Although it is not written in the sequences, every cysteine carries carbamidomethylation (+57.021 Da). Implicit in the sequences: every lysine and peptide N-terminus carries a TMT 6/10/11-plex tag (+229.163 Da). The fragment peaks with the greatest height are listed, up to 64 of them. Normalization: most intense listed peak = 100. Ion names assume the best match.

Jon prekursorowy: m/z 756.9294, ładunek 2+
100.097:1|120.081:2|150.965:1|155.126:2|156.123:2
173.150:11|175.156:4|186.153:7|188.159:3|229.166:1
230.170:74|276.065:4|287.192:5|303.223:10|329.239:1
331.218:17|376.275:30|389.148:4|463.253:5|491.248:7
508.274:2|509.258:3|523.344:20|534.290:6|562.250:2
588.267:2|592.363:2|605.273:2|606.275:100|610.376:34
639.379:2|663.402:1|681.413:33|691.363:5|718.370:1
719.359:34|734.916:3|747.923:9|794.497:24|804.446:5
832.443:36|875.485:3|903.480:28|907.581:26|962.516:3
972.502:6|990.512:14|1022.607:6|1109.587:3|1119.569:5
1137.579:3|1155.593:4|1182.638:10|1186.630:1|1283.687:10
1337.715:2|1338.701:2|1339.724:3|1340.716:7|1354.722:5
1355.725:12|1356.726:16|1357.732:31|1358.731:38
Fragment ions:
ion	m/z
imm. F	120.081
intact tag	230.170
CD internal	276.065
a1	303.223
b1	331.218
y1	376.275
CDI internal	389.148
a2	463.253
b2	491.248
y2	523.344
b3-H2O	588.267
y3-H2O	592.363
b3	606.275
y3	610.376
y4-H2O	663.402
y4	681.413
a4	691.363
b4	719.359
p-H2O++	747.923
y5	794.497
a5	804.446
b5	832.443
a6	875.485
b6	903.480
y6	907.581
a7	962.516
b7-H2O	972.502
b7	990.512
y7	1022.607
a8	1109.587
b8-H2O	1119.569
b8	1137.579
y8	1182.638
Suggested sequence: TCDILASFK
Conf.: very strong
Elemental formula: C62[13C]8H115N13[15N]2O19S
Mass error: +1.3 ppm
Matched intensity: 75%
Protein match: Serpin B6 (Serpinb6a, A0ABK0LM84)
Position in protein: 165-173
Taxon: Rattus norvegicus
Neutral mass: 1511.844 Da
Order not fixed by the main ion series: none

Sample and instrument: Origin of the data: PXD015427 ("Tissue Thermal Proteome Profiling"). Derived from Rattus norvegicus. Digestion enzyme: trypsin. MS instrument: Q Exactive | fragmentation: HCD.